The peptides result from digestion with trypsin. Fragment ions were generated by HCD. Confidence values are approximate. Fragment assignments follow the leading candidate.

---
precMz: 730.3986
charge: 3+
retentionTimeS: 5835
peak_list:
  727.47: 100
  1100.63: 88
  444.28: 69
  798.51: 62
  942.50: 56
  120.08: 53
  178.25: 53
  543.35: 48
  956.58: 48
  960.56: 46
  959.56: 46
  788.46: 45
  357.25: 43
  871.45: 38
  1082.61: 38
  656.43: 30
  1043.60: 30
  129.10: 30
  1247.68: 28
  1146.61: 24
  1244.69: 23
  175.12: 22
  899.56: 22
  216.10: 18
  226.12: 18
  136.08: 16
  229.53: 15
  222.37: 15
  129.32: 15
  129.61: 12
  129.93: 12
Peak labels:
  357.25 y3+
  444.28 y4+
  543.35 y5+
  656.43 y6+
  727.47 y7+
  798.51 y8+
  899.56 y9+
  956.58 y10+
  1043.60 y11+
  1100.63 y12+
  1247.68 y13+
  871.45 b8+
  942.50 b9+
  129.10 y1-H2O+
  1082.61 y12-H2O+
  120.08 imm. F
Matches:
- SKNGELLEAFGSGTAAIVSPIK, probability 99%
Monoisotopic mass: 2188.1739 Da
Bonds covered: 12 of 21
Observed mass: 2188.174 Da
Order taken from the database: S1-E8, P20-K22